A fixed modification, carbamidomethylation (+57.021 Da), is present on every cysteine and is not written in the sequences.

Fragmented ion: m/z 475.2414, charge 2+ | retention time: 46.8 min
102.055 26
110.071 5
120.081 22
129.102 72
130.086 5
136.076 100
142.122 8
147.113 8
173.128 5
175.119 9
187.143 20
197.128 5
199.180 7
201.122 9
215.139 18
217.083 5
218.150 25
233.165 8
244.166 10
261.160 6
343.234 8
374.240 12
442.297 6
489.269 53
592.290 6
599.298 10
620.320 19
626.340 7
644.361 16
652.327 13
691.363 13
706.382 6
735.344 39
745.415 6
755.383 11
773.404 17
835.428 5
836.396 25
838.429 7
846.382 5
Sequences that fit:
1) LTDMSNLR (confidence 0.99)
Calculated monoisotopic mass: 948.4699 Da | Precursor mass error: -1.7 ppm | Intensity explained: 29% | Precursor neutral mass: 948.468 Da | Order not shown by the fragments: S5-L7
Explained peaks:
y4 489.269
y6 735.344
y7 836.396
a2 187.143
y5 620.320
b2 215.139
y1 175.119
b2-18 197.128

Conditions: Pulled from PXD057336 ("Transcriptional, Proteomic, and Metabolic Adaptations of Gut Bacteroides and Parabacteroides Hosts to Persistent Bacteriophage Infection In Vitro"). The digesting enzyme was trypsin. Which instrument and fragmentation? Orbitrap Exploris 480 and HCD.